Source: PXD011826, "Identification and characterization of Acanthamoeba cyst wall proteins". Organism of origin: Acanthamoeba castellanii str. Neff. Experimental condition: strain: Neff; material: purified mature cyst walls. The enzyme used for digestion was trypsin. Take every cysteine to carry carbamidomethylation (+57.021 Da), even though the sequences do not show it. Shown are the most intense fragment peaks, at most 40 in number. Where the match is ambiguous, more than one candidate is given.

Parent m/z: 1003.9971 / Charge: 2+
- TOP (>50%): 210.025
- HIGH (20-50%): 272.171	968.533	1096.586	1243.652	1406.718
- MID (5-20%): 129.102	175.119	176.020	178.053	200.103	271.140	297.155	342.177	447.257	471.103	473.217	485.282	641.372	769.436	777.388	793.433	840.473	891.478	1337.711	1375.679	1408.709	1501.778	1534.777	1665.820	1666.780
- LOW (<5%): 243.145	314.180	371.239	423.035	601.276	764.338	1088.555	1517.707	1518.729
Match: AAGAAMQYFQQAQGVNVPR
Conf.: confident, 99%
Elemental formula: C87H135N27O26S; Calculated monoisotopic mass: 2005.9792 Da; Mass error: +0.2 ppm; Share of listed intensity explained: 58%; Backbone bonds with an ion: 15 of 18; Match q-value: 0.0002; Protein's organism: Acanthamoeba castellanii
Identified fragments: y11+ 1243.652; y12+ 1406.718; y2+ 272.171; y10+ 1096.586; y9+ 968.533; y13+ 1534.777; y6+ 641.372; y4+ 485.282; y8+ 840.473; b4+ 271.140; b5+ 342.177; y7+ 769.436; b3+ 200.103; b6+ 473.217; y1+ 175.119; y14+ 1665.820; y3+ 371.239; b8+ 764.338; a5+ 314.180; b7+ 601.276; a4+ 243.145